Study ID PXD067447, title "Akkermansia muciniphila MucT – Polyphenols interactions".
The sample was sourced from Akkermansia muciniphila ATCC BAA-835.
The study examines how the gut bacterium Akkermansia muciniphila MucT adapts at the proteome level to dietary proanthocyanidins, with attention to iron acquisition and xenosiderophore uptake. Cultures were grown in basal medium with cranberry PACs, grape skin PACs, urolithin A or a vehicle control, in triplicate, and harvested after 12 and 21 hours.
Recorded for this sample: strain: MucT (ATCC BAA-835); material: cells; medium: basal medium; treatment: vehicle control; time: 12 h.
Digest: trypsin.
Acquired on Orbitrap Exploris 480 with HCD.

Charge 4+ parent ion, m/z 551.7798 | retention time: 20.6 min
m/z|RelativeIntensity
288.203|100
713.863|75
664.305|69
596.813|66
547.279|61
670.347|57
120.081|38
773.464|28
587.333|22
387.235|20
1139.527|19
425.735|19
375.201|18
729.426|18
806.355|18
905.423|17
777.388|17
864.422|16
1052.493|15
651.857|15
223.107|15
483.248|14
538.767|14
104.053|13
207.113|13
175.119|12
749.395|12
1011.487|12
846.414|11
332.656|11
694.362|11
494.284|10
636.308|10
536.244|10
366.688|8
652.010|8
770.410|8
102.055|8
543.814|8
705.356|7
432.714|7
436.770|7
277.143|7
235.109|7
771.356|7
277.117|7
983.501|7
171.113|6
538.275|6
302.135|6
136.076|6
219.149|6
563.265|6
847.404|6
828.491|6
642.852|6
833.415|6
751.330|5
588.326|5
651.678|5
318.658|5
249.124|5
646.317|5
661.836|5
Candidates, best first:
1. VAELADDGMESVDVPGKKTSR, 90%
Modifications: none | Calculated monoisotopic mass: 2203.0791 Da | Mass error: +5.0 ppm | Bond coverage: 9 of 20 | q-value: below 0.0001 | Source protein: Transcription termination factor Rho (rho, B2UQ10) | Residues: 63-83 | Stretches of unproven order: V1-A2, E3-G8, P15-S20
Labelled peaks: 547.279 is p-H2O(4+); 773.464 is y7; 587.333 is y11(2+); 387.235 is y7(2+); 651.857 is y12(2+); 104.053 is M immonium; 175.119 is y1; 494.284 is y9(2+); 102.055 is E immonium; 543.814 is y10(2+); 436.770 is y8(2+); 771.356 is b8; 171.113 is b2; 302.135 is int(SVD); 642.852 is y12-H2O(2+)
Likely co-fragmented peptide: SYREQISFVQDRPGHDLR (4+), giving 288.203 is y2; 536.244 is b4; 664.305 is b5; 694.362 is y6; 777.388 is b6; 864.422 is b7; 1011.487 is b8